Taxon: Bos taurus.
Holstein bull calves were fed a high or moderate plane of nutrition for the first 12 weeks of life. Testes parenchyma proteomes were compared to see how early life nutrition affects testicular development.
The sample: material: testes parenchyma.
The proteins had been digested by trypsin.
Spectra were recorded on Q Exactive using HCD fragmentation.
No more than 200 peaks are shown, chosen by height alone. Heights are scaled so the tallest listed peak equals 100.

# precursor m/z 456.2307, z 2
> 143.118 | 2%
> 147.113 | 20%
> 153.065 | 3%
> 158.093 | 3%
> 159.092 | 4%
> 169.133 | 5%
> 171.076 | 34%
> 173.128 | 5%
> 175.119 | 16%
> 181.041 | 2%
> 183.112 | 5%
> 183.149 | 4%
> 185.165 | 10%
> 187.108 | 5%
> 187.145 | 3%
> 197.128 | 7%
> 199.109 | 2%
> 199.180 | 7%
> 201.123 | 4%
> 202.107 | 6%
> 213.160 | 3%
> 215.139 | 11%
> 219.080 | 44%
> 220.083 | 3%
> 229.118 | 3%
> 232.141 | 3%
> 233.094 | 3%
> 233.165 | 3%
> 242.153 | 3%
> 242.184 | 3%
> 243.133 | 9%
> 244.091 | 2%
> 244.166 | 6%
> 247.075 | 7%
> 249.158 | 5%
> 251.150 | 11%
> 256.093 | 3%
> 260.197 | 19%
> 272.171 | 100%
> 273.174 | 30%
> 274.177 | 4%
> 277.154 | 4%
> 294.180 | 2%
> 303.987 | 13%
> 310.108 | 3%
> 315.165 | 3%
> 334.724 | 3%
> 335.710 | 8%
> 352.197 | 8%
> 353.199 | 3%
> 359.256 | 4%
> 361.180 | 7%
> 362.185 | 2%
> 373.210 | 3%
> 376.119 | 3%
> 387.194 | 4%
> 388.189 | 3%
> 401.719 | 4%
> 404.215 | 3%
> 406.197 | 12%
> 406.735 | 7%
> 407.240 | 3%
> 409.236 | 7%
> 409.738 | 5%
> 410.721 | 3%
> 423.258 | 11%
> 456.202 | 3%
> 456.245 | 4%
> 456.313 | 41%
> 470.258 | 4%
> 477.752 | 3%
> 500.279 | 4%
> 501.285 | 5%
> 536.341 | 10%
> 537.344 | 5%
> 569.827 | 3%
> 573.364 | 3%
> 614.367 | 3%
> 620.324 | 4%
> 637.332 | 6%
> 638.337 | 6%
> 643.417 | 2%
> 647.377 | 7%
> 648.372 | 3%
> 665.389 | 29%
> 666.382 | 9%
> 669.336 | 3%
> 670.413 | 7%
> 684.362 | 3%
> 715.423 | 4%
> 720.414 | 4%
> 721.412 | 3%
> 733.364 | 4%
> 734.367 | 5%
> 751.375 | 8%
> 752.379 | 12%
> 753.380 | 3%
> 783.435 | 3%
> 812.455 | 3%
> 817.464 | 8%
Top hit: DMELYLK
Est. probability: 0.98
Modifications: none
Molecular formula: C41H66N8O13S
Monoisotopic mass: 910.4470 Da
Backbone bonds with an ion: 5 of 6
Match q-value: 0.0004
Protein: TBC1 domain family member 13 (TBC1D13, A0AAA9SJI3)
Precursor neutral mass: 910.447 Da
Order not fixed by the main ion series: D1-M2
Fragment ions:
y1	147.113
y2	260.197
y3	423.258
y4	536.341
y5	665.389
b2	247.075
b3	376.119
y2-18	242.184
y5-18	647.377
y5-17	648.372
a2	219.080
int. ELY-18	388.189
int. ELY	406.197
a2 M+1	220.083
y4 M+1	537.344
Probably mixed in: LHTLGDNLLDPR, 3+, precursor 455.25. Ions: y1 175.119, b2 251.150, y2 272.171, b3 352.197, y4 500.279, b6 637.332, b7 751.375